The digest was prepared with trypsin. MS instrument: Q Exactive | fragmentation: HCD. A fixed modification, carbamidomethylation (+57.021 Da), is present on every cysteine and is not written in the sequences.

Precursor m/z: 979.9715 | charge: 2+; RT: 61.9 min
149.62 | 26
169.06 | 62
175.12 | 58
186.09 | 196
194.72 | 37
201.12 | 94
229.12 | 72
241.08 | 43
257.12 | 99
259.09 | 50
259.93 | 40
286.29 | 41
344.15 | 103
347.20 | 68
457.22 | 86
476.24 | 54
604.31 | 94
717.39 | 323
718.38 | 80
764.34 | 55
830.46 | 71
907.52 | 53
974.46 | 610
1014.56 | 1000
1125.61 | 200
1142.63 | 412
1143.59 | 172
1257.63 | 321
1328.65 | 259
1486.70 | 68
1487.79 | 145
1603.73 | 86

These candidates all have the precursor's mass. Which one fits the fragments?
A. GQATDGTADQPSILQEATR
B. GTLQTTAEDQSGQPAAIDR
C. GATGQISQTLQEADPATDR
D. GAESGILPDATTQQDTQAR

A; GQATDGTADQPSILQEATR. b and y ions with a match: 11 for A, 1 for B, 1 for C and 1 for D.

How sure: 0.99
Fragment matches:
| m/z | ion |
|---|---|
| 169.06 | b2-NH3 |
| 175.12 | y1 |
| 186.09 | b2 |
| 201.12 | SI internal |
| 257.12 | b3 |
| 347.20 | y3 |
| 476.24 | y4 |
| 604.31 | y5 |
| 717.39 | y6 |
| 830.46 | y7 |
| 1014.56 | y9 |
| 1125.61 | y10-NH3 |
| 1142.63 | y10 |
| 1257.63 | y11 |
| 1328.65 | y12 |